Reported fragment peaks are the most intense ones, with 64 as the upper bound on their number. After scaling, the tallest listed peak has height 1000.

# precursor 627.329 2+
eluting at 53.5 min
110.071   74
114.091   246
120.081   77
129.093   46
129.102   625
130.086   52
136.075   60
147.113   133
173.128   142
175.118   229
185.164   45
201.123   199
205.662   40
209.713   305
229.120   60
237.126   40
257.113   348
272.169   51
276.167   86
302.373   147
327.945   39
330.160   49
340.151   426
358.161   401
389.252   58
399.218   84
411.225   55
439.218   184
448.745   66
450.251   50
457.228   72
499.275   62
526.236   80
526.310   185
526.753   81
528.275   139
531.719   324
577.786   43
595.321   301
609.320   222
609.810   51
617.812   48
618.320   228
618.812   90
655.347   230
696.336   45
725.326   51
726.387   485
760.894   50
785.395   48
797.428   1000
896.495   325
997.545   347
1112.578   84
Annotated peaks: 175.118 is y1, 276.167 is y2, 389.252 is y3, 526.310 is y4, 655.347 is y5, 726.387 is y6, 797.428 is y7, 399.218 is y7++, 896.495 is y8, 448.745 is y8++, 997.545 is y9, 499.275 is y9++, 1112.578 is y10, 257.113 is b2, 358.161 is b3, 457.228 is b4, 528.275 is b5, 340.151 is b3-H2O, 439.218 is b4-H2O, 114.091 is a1, 229.120 is a2, 330.160 is a3, 618.320 is prec-H2O++, 618.812 is prec-NH3++, 173.128 is internal TV-CO, 201.123 is internal TV, 110.071 is immonium H
Assignment: [+42.0106]-VDTVAAEHLTR
Reliability: 99%
Chemical formula: C53H88N16O19
Matched intensity: 65%
From protein: Ephrin type-B receptor 4 (EPHB4, P54760)
Residues: 138-148
Protein's organism: Homo sapiens
Stretches of unproven order: none

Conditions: Sampled organism(s): Homo sapiens. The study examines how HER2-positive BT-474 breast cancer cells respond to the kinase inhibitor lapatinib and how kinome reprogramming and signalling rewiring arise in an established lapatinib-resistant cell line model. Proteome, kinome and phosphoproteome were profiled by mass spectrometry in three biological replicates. The peptides result from digestion with trypsin. The data were collected using HCD fragmentation.